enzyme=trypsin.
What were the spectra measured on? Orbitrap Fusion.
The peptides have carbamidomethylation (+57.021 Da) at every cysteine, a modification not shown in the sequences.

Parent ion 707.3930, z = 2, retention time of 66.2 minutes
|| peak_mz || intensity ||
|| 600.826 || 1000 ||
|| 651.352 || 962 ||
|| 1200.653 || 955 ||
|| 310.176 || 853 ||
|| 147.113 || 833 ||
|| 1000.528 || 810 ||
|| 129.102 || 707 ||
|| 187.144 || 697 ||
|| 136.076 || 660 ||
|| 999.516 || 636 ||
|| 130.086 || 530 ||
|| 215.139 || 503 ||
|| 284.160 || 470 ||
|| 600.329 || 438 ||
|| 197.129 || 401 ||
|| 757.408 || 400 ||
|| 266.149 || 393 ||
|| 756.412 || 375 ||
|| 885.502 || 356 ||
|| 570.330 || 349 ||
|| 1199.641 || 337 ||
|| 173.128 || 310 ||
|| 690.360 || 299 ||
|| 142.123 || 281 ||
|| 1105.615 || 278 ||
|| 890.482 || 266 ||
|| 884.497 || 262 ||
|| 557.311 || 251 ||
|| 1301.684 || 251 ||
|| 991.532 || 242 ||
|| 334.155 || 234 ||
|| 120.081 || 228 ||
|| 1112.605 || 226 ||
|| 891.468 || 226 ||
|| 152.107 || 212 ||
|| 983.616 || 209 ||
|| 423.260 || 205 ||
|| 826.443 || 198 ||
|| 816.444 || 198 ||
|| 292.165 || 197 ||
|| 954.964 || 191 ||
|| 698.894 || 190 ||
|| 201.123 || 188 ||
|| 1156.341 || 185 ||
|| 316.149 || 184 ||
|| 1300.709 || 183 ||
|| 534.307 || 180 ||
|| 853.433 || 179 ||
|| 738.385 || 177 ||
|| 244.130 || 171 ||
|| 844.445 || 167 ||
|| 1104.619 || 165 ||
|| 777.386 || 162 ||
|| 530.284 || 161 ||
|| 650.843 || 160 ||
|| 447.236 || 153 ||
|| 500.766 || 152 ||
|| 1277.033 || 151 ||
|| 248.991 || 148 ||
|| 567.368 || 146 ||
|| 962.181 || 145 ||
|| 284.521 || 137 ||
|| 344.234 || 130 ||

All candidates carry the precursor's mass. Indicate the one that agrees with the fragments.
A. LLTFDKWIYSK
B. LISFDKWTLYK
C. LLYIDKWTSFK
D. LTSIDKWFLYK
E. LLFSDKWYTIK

LTSIDKWFLYK (D). Series b and y, matched ions: 3 for A, 8 for B, 3 for C, 17 for D and 4 for E.

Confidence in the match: near certain, 99%
Assigned peaks: 120.081 (immonium F), 129.102 (y1-H2O+), 130.086 (y1-NH3+), 136.076 (immonium Y), 147.113 (y1+), 173.128 (SI-CO internal), 187.144 (a2+), 197.129 (b2-H2O+), 201.123 (SI internal), 215.139 (b2+), 244.130 (DK internal), 284.160 (b3-H2O+), 292.165 (y2-H2O+), 310.176 (y2+), 316.149 (SID internal), 334.155 (WF internal), 423.260 (y3+), 530.284 (b5+), 570.330 (y4+), 600.329 (y9++), 650.843 (y10++), 756.412 (y5+), 826.443 (b7-H2O+), 844.445 (b7+), 884.497 (y6+), 991.532 (b8+), 999.516 (y7+), 1104.619 (b9+), 1112.605 (y8+), 1199.641 (y9+), 1300.709 (y10+)